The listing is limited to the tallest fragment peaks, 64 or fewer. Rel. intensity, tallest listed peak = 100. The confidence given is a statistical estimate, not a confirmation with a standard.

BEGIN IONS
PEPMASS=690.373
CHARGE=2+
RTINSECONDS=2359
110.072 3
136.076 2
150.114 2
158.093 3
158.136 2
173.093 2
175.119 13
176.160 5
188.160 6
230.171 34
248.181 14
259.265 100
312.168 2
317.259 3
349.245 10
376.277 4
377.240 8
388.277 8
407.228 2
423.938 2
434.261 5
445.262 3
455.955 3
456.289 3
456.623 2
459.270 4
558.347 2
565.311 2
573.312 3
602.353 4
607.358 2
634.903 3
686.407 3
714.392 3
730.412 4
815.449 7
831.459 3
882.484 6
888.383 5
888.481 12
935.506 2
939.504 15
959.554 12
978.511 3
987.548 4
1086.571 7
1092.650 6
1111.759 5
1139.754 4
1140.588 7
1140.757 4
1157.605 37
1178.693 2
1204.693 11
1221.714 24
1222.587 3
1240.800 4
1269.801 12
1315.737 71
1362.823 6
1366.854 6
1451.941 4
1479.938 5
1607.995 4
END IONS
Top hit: (tmt)-SQLQEYVQR (fairly high, 90%)
PTMs: a TMT 6/10/11-plex tag on the N-terminus | Molecular formula: C57[13C]4H99N16[15N]O19 | Calculated monoisotopic mass: 1378.7408 Da | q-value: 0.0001 | Protein match: Ribonuclease 3 (rnc, P51833) | Neutral mass: 1378.731 Da | Residues whose order the peaks leave open: S1-Q2, V7-Q8
Annotated peaks:
230.171	whole tag
175.119	y1
815.449	b5
158.093	y1-17
978.511	b6
445.262	b2
686.407	b4
558.347	b3
935.506	y7
136.076	imm. Y
565.311	y4

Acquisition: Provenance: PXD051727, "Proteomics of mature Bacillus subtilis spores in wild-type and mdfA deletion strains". The sample was sourced from Bacillus subtilis PY79. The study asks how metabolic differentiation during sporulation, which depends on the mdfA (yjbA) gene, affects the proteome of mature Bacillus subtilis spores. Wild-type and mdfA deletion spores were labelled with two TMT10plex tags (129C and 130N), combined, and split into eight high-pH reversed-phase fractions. Sample conditions: strain: PY79; material: mature spores; extract: high pH reversed-phase peptide fraction; fraction: 6. Cleaved with trypsin. The peptides were measured on Orbitrap Fusion.